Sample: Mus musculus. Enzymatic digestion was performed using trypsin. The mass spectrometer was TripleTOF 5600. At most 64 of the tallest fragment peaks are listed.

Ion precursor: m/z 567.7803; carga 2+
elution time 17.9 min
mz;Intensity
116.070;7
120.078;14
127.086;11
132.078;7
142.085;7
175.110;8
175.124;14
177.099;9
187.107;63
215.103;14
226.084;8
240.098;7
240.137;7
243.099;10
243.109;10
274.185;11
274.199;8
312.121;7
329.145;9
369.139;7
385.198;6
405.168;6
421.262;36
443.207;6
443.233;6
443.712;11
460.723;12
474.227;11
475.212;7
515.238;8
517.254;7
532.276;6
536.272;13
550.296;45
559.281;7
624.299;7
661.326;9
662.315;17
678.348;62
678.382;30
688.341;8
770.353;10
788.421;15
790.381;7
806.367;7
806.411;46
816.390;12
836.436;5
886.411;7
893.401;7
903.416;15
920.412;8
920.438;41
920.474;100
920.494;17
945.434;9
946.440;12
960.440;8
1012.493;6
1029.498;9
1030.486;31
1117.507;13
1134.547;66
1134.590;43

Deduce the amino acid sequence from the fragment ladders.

The precursor, m/z 567.7803 with charge state 2+, has neutral mass 1133.546 Da.

y series read C-terminus first; origin at water plus a proton (19.018):
y2 274.185: +255.167 = tentatively R + V, order unknown
y3 421.262: +147.077 = F
y4 550.296: +129.034 = E
y5 678.348: +128.052 = Q
y6 806.411: +128.063 = Q
y7 920.474: +114.063 = N
End of the y ladder to MH+: 214.08 = tentatively D + V, order unknown

b series, read from the N-terminus, beginning at a proton (1.007):
b2 215.103: +214.096 = tentatively D + V, order unknown
b3 329.145: +114.042 = N
b ion 960.440: +631.295 = a gap that this step does not resolve
End of the b ladder to MH+ - H2O: 156.10 = R

Joining the ladders at b 960.440 and y 274.185: 99.06 = V

Partial sequence: <gap 214.096>NQQEFVR.

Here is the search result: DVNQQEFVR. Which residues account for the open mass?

- DV: calculated 214.095, observed 214.096
Peptide mass: 1133.547 Da (calculated).

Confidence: 99%
What each peak is: 920.474 (y7), 1134.547 (precursor), 187.107 (a2), 678.348 (y5), 806.411 (y6), 550.296 (y4), 421.262 (y3), 903.416 (y7-NH3), 215.103 (b2), 274.185 (y2), 243.109 (int NQ), 329.145 (b3), 661.326 (y5-NH3), 960.440 (b8), 312.121 (b3-NH3)